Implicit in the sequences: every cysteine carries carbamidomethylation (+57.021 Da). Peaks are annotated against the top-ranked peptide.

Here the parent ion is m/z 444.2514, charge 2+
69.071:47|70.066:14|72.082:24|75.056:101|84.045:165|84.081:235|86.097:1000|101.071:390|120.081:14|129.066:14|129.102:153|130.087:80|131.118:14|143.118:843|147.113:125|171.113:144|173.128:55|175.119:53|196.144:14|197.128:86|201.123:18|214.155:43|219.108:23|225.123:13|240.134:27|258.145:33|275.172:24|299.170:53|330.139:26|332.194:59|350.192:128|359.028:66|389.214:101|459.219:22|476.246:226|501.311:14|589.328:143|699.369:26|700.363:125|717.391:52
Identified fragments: 86.097 = imm L/I; 143.118 = a2; 101.071 = imm Q; 84.081 = imm K-NH3; 476.246 = y5; 84.045 = imm Q-NH3; 129.102 = y1-H2O; 171.113 = b2; 589.328 = y6; 350.192 = y7-H2O²⁺; 700.363 = y7-NH3; 147.113 = y1; 389.214 = y4; 130.087 = y1-NH3; 332.194 = y3; 173.128 = int. LS-CO; 299.170 = b3; 717.391 = y7; 258.145 = y2-NH3; 330.139 = int. SGGQ; 699.369 = y7-H2O; 275.172 = y2; 459.219 = y5-NH3; 201.123 = int. LS
Leading candidate: GIQLSGGQK
How sure: likely, 75%
Alternative assignments: GLQLSGGQK [long shot, 25%]
Neutral mass: 886.488 Da

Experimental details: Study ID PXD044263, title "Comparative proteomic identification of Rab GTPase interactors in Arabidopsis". The sample was sourced from Arabidopsis thaliana. The sample was digested using trypsin. Spectra were acquired on Q Exactive.